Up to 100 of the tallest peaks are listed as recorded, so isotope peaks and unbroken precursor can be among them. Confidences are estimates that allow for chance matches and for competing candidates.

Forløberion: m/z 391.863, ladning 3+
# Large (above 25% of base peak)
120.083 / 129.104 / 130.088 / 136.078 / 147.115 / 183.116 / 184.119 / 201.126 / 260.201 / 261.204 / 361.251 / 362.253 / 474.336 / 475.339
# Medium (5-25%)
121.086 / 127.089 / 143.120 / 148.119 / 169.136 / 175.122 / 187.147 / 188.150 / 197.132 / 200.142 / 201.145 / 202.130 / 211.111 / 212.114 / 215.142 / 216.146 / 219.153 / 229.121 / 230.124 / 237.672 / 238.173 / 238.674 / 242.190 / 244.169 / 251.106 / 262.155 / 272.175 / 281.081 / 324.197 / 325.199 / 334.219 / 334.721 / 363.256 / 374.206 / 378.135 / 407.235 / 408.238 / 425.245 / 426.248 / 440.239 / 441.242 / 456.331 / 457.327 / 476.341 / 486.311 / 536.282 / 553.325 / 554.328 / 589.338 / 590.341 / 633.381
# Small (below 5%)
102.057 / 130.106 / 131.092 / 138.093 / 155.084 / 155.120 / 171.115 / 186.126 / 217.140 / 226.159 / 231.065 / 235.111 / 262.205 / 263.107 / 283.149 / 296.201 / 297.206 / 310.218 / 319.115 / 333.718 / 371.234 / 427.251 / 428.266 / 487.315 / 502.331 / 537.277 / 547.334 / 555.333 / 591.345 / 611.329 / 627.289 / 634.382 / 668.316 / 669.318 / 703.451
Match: FDDYFGGKPK - high
Chemical formula: C56H76N12O16
Calculated monoisotopic mass: 1172.5502 Da
Matched intensity: 26%
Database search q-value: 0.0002
Measured neutral mass: 1172.567 Da
Identified fragments:
- 147.115: y1
- 244.169: y2
- 486.311: y5
- 633.381: y6
- 263.107: b2
- 378.135: b3
- 129.104: y1-H2O
- 130.088: y1-NH3
- 226.159: y2-H2O
- 235.111: a2
- 120.083: Imm-F
- 136.078: Imm-Y
- 121.086: Imm-F M+1
- 130.106: y1-H2O M+1
- 131.092: y1-NH3 M+1
- 148.119: y1 M+1
- 487.315: y5 M+1
- 634.382: y6 M+1

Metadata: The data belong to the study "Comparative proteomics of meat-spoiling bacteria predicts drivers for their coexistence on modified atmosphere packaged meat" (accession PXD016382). Conditions of this sample: material: bacterial cells; medium: meat simulation medium; time: exponential growth phase. Proteins were digested with trypsin. MS/MS on Q Exactive HF-X, fragmentation by HCD.